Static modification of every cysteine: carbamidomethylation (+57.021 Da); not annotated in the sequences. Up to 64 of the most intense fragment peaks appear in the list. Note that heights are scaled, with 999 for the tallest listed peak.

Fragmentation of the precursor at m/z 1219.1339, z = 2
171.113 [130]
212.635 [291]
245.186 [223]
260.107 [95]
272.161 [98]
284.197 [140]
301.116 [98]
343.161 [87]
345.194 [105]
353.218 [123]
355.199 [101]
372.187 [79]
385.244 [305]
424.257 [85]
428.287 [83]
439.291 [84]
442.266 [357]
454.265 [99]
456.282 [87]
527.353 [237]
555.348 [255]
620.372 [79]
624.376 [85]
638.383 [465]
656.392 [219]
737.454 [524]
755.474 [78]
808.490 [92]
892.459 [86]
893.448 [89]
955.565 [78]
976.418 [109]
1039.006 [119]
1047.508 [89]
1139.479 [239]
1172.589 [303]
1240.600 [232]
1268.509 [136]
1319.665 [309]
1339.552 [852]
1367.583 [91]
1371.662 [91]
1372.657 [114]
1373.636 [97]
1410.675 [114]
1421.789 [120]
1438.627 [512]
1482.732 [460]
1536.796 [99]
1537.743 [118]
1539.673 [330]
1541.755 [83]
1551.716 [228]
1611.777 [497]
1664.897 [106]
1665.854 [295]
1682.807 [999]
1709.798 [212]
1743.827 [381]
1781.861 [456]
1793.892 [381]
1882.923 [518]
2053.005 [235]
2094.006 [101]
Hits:
- VALTGLTVAEYFRDQEGQDVLL - 0.99
Molecular formula: C109H173N27O36; Calculated monoisotopic mass: 2436.2537 Da; Explained intensity: 59%; Cleavages seen: 17 of 21; From protein: ATP synthase F(1) complex subunit beta, mitochondrial (ATP5F1B, P06576); Protein positions: 282-303; Protein's organism: Homo sapiens
Ion assignments: {"245.186": "y2", "1172.589": "y10", "1319.665": "y11", "1482.732": "y12", "1611.777": "y13", "1682.807": "y14", "1781.861": "y15", "1882.923": "y16", "2053.005": "y18", "171.113": "b2", "284.197": "b3", "385.244": "b4", "442.266": "b5", "555.348": "b6", "656.392": "b7", "755.474": "b8", "955.565": "b10", "1421.789": "b13", "1536.796": "b14", "1664.897": "b15", "1793.892": "b16", "2094.006": "b19", "1047.508": "b19 2+", "424.257": "b5-H2O", "638.383": "b7-H2O", "737.454": "b8-H2O", "808.490": "b9-H2O", "1039.006": "b19-NH3 2+", "527.353": "a6", "272.161": "int. LTG", "301.116": "int. GQD", "343.161": "int. QDV"}

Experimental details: Sample species: Homo sapiens. Sample details: material: lung tissue; clinical group: lung adenocarcinoma tumor; method: nanoLC-MS/MS, Q Exactive Plus, data-dependent, label-free. Fragmentation method: HCD.